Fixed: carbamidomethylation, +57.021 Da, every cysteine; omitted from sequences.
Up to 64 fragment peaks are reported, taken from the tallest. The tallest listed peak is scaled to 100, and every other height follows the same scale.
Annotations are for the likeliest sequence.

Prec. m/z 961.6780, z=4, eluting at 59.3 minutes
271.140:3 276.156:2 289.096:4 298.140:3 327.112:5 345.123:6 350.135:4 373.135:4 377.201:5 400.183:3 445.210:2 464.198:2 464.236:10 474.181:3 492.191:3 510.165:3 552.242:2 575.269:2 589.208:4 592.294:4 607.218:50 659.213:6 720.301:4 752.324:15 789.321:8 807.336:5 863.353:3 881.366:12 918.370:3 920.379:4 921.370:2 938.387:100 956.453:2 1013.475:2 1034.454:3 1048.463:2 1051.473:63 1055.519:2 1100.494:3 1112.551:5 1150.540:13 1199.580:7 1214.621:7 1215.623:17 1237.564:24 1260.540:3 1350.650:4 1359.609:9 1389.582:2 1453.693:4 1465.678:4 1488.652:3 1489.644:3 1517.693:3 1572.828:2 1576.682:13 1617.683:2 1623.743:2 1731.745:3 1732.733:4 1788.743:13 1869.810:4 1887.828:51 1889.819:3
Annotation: 276.156 -> y2 +EK | 377.201 -> y3 +T | 464.236 -> y4 +S | 592.294 -> y5 +Q | 752.324 -> y6 +C | 881.366 -> y7 +E | 938.387 -> y8 +G | 1051.473 -> y9 +L | 1150.540 -> y10 +V | 1237.564 -> y11 +S | 1350.650 -> y12 +L | 1465.678 -> y13 +D | 271.140 -> b3 +GVN | 400.183 -> b4 +E | 1576.682 -> b15 | 1887.828 -> b18 +PDV | 575.269 -> y5-NH3 | 863.353 -> y7-H2O | 920.379 -> y8-H2O | 1034.454 -> y9-NH3 | 1869.810 -> b18-H2O | 289.096 -> int. CQ | 327.112 -> int. PCS-H2O | 345.123 -> int. PCS | 350.135 -> int. SFD | 373.135 -> int. NEE | 492.191 -> int. PCSF | 510.165 -> int. CSFD | 552.242 -> int. PQNPD | 607.218 -> int. PCSFD | 720.301 -> int. PCSFDL
Best hit: GVNEECSGPGLHPQNPDVPCSFDLSVLGECQSTEK
Match confidence: 99%
Molecular formula: C159H247N45O60S3; Intensity explained: 75%; Cleavages seen: 16 of 34; From protein: Sodium/potassium-transporting ATPase subunit beta (A0A5K4FAC5); Protein positions: 124-158; Observed mass: 3842.683 Da

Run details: The sample analysed here came from Schistosoma mansoni. The proteins underwent trypsin digestion.